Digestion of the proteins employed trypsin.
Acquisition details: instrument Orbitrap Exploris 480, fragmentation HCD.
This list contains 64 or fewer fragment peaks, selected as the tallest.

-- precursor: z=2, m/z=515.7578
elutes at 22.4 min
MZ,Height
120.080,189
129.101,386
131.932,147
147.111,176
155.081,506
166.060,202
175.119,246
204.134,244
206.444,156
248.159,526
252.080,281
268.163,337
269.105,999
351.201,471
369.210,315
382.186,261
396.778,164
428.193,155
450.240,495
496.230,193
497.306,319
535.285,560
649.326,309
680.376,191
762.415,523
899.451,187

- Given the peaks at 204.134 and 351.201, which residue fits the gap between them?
  The two peaks differ by 147.067; this matches phenylalanine (F), residue mass 147.068.

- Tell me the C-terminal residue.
  K, lysine.

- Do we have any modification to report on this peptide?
  None to report.

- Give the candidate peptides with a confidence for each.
  MHLNPSFGK 90%

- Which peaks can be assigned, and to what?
  y1+	147.111
y2+	204.134
y3+	351.201
y5+	535.285
y6+	649.326
y7+	762.415
y8++	450.240
b2+	269.105
b3+	382.186
b4+	496.230
y1-H2O+	129.101
Imm-F	120.080

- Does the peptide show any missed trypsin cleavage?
  The peptide contains none.

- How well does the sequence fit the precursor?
  From the calculated m/z, 515.7606, an error of -5.4 ppm follows.